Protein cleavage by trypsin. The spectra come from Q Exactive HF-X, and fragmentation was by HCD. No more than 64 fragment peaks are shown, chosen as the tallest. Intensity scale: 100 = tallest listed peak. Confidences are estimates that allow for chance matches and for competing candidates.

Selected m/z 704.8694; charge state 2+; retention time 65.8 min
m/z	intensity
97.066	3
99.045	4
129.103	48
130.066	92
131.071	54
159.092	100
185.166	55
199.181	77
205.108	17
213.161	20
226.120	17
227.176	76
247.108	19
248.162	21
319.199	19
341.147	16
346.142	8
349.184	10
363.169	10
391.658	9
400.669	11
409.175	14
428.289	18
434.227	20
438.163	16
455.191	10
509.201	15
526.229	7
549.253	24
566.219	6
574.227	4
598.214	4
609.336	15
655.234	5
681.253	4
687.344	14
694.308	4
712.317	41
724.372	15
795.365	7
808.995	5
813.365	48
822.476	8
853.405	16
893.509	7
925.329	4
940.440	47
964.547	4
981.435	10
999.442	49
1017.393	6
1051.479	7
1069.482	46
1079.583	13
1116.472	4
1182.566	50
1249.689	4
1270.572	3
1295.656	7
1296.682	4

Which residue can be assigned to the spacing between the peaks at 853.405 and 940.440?
The gap amounts to 87.035; the matching residue is serine (S) at residue mass 87.032.

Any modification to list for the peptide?
No.

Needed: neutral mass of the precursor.
1407.724 Da. Working: subtract the proton mass 1.00728 from the m/z, then multiply by 2.

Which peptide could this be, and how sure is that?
{"ILIESEDFISSR": "99%"}

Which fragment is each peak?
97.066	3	none
99.045	4	none
129.103	48	none
130.066	92	none
131.071	54	none
159.092	100	none
185.166	55	none
199.181	77	a2
205.108	17	none
213.161	20	none
226.120	17	none
227.176	76	b2
247.108	19	none
248.162	21	none
319.199	19	none
341.147	16	none
346.142	8	none
349.184	10	y3
363.169	10	none
391.658	9	none
400.669	11	none
409.175	14	none
428.289	18	none
434.227	20	none
438.163	16	none
455.191	10	none
509.201	15	none
526.229	7	none
549.253	24	none
566.219	6	none
574.227	4	none
598.214	4	none
609.336	15	y5
655.234	5	none
681.253	4	none
687.344	14	none
694.308	4	none
712.317	41	none
724.372	15	none
795.365	7	none
808.995	5	none
813.365	48	none
822.476	8	none
853.405	16	y7
893.509	7	none
925.329	4	none
940.440	47	y8
964.547	4	none
981.435	10	none
999.442	49	none
1017.393	6	none
1051.479	7	y9-H2O
1069.482	46	y9
1079.583	13	none
1116.472	4	none
1182.566	50	y10
1249.689	4	none
1270.572	3	none
1295.656	7	y11
1296.682	4	none

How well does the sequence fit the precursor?
The m/z calculates to 704.8696, so the error is -0.2 ppm.